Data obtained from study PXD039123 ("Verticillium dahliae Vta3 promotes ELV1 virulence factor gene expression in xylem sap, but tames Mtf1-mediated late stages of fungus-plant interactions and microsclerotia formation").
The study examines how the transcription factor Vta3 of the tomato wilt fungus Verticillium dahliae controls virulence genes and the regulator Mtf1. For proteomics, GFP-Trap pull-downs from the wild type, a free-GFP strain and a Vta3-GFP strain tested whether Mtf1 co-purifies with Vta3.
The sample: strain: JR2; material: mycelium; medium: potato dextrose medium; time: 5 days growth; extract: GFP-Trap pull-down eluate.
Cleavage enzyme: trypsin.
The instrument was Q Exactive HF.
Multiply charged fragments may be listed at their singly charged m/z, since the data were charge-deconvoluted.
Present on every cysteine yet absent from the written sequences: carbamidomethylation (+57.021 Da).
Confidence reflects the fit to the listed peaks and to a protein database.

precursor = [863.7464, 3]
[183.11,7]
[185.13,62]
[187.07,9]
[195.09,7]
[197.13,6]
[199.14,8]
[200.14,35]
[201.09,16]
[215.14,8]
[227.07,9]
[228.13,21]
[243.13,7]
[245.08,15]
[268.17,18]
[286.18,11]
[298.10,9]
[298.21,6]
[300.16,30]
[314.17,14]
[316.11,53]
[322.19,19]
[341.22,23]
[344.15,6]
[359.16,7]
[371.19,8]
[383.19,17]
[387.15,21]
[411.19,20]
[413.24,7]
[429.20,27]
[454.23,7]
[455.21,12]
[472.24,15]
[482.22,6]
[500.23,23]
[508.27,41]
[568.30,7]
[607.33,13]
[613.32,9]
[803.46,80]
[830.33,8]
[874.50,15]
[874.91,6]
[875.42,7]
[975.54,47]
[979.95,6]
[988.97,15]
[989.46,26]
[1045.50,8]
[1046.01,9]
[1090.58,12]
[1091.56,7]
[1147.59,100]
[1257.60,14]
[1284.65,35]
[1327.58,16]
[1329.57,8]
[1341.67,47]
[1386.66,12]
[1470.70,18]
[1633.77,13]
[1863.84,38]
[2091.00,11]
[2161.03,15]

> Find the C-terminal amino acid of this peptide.
Arginine, written R.

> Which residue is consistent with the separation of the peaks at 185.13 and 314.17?
The gap is 129.04, which matches glutamate (E), residue mass 129.04.

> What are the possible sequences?
LAEDALLDDYEGHGDTAPVVWFR (near certain, 99%)

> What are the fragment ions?
322.19 = y(2), 508.27 = y(3), 607.33 = y(4), 803.46 = y(6), 874.50 = y(7), 975.54 = y(8), 1147.59 = y(10), 1284.65 = y(11), 1341.67 = y(12), 1470.70 = y(13), 1633.77 = y(14), 874.91 = y(15)^2, 1863.84 = y(16), 988.97 = y(17)^2, 1045.50 = y(18)^2, 2161.03 = y(19), 185.13 = b(2), 314.17 = b(3), 429.20 = b(4), 500.23 = b(5), 613.32 = b(6), 979.95 = y(17)-H2O^2, 411.19 = b(4)-H2O, 482.22 = b(5)-H2O, 286.18 = a(3), 472.24 = a(5), 187.07 = internal DA, 195.09 = internal GH, 197.13 = internal PV, 199.14 = internal VV, 201.09 = internal AE, 227.07 = internal ED-H2O, 245.08 = internal ED, 268.17 = internal APV, 298.10 = internal AED-H2O, 298.21 = internal ALL, 300.16 = internal DAL, 316.11 = internal AED, 344.15 = internal LDD, 387.15 = internal AEDA, 413.24 = internal DALL

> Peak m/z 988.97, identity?
The peak at m/z 988.97 comes from y(17)^2, that is, the last 17 residues (LDDYEGHGDTAPVVWFR), charge 2+.